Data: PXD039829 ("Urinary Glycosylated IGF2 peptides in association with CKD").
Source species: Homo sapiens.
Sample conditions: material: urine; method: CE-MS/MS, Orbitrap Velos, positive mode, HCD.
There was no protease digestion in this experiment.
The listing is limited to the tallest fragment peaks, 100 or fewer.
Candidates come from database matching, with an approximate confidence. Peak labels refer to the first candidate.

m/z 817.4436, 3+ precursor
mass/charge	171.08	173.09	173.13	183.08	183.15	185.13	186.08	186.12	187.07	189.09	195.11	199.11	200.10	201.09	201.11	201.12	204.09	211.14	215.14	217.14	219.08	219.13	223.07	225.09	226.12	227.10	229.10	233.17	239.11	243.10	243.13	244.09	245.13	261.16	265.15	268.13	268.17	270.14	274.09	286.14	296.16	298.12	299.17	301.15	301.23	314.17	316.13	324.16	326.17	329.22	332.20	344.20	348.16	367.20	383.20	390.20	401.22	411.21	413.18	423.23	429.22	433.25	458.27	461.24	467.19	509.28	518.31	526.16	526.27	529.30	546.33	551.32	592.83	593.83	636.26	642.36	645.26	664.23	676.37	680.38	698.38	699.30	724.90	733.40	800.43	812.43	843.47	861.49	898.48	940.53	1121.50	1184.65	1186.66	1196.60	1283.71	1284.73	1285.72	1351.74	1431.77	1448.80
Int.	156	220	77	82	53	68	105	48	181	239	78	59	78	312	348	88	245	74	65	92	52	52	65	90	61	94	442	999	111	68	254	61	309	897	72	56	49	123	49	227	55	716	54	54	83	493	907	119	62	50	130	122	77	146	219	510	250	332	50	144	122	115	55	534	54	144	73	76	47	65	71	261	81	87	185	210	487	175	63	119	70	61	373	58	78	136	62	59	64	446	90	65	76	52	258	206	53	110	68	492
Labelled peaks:
a2+: 233.17
b2+: 261.16
y2+: 265.15
int. LEA-H2O: 296.16
int. PMS-H2O: 298.12
int. LEA: 314.17
int. PMS: 316.13
int. PPE: 324.16
int. PEV: 326.17
int. PFV: 344.20
b3+: 390.20
int. PPEV: 423.23
int. IPMS: 429.22
a4+: 433.25
b4+: 461.24
y4+: 509.28
int. KFNK: 518.31
int. PMSIP: 526.27
int. PPEVK: 551.32
y11++: 676.37
int. PPEVKF: 698.38
y12++: 724.90
y7+: 898.48
y11+: 1351.74
y12-NH3+: 1431.77
y12+: 1448.80
Best match: FLEAIPMSIPPEVKFNKPFVF
Estimated probability: 0.90
Alternatives: -
Formula: C121H180N24O28S
Precursor mass error: -1.2 ppm
Explained intensity: 44%
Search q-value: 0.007
Organism: Homo sapiens